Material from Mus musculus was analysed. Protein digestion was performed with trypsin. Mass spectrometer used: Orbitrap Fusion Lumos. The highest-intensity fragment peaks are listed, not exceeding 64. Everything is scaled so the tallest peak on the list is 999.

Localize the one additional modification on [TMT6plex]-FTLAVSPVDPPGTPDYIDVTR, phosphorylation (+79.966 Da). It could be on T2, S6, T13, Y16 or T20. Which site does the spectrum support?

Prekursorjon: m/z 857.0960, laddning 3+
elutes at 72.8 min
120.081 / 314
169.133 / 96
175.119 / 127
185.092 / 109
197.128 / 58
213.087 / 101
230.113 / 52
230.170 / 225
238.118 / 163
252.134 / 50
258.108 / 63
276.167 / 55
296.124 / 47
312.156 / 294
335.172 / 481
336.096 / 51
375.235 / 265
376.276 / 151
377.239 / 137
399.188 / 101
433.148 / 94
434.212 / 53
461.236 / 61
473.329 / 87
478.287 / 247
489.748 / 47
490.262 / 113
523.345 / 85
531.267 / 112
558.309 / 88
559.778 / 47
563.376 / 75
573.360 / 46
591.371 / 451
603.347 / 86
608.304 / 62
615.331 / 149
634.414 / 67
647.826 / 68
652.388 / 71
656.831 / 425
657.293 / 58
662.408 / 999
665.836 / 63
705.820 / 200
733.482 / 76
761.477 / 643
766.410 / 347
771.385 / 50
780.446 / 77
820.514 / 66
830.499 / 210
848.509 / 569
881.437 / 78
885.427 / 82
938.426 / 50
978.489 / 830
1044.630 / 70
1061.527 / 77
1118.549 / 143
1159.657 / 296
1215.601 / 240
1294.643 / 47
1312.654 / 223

y6 at 766.410, y7 at 881.437 and y8 at 978.489 can be explained by T13 but not by Y16. Checked against y12^2+ at 705.820, b6 at 848.509 and b9 at 1159.657: T13 fits, no fit for S6. Fits T13, not T20: y3 at 375.235, y6 at 766.410 and y8 at 978.489. So it is T13: [TMT6plex]-FTLAVSPVDPPGT[Phospho]PDYIDVTR.

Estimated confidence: 99%
Peaks accounted for:
imm F	120.08
internal PV-CO	169.13
y1	175.12
internal SP	185.09
internal PV	197.13
internal DP	213.09
whole tag	230.17
internal PPG	252.13
y2	276.17
internal PVD	312.16
internal PGT[Phospho]	336.10
y3	375.24
b1	377.24
internal SPVD	399.19
internal PPGT[Phospho]	433.15
b2	478.29
y8^2+	489.75
y4	490.26
y9-H3PO4^2+	531.27
y10-H3PO4^2+	559.78
a3	563.38
b3-H2O	573.36
b3	591.37
y5	603.35
y11-H3PO4^2+	608.30
a4	634.41
y12-H3PO4^2+	656.83
y11^2+	657.29
b4	662.41
y12^2+	705.82
a5	733.48
b5	761.48
y6	766.41
a6	820.51
b6-H2O	830.50
b6	848.51
y7	881.44
y8	978.49
b8	1044.63
y9-H3PO4	1061.53
y10-H3PO4	1118.55
b9	1159.66
y11-H3PO4	1215.60
y12-H3PO4	1312.65